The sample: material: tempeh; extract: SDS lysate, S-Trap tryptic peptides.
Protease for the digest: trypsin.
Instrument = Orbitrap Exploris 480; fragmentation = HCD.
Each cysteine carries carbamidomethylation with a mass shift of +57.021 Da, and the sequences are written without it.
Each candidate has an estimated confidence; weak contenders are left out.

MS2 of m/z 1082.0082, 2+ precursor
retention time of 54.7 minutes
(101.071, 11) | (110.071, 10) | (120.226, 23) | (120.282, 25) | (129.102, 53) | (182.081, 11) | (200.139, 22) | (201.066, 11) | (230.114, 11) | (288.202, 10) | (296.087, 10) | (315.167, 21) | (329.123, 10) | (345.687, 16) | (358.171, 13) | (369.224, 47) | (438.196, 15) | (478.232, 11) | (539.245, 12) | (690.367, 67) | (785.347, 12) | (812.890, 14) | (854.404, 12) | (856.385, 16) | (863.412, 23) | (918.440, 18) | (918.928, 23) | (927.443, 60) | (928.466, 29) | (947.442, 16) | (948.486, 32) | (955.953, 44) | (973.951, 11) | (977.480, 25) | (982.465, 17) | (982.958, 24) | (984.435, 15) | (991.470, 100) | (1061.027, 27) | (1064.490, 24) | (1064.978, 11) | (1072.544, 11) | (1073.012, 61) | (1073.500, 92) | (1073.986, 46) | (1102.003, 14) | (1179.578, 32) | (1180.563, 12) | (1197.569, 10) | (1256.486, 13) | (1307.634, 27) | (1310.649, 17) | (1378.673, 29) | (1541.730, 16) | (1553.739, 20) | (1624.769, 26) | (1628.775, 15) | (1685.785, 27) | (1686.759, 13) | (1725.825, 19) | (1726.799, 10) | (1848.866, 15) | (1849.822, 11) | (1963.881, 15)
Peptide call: AKDYGSYAQGRINEATQGAY
Probability correct: 0.99
Next best: nothing close
PTMs: none
Precursor mass error: -0.5 ppm
Explained intensity: 62%
Bonds covered: 16 of 19
Order not shown by the fragments: A1-K2, G10-R11, N13-E14
Fragment annotation:
101.071 → imm Q
182.081 → y1
200.139 → b2
230.114 → int TQ
315.167 → b3
358.171 → int ATQG
438.196 → y4
478.232 → b4
539.245 → y5
785.347 → b7
812.890 → b15^2
854.404 → b16-H2O^2
856.385 → b8
863.412 → b16^2
918.440 → b17-H2O^2
918.928 → b17-NH3^2
927.443 → b17^2
947.442 → b18-NH3^2
955.953 → b18^2
982.465 → b19-H2O^2
982.958 → b19-NH3^2
984.435 → b9
991.470 → b19^2
1073.012 → prec-H2O^2
1073.500 → prec-NH3^2
1179.578 → y11
1197.569 → b11
1307.634 → y12
1310.649 → b12
1378.673 → y13
1541.730 → y14
1553.739 → b14
1624.769 → b15
1628.775 → y15
1685.785 → y16
1725.825 → b16
1848.866 → y17
1963.881 → y18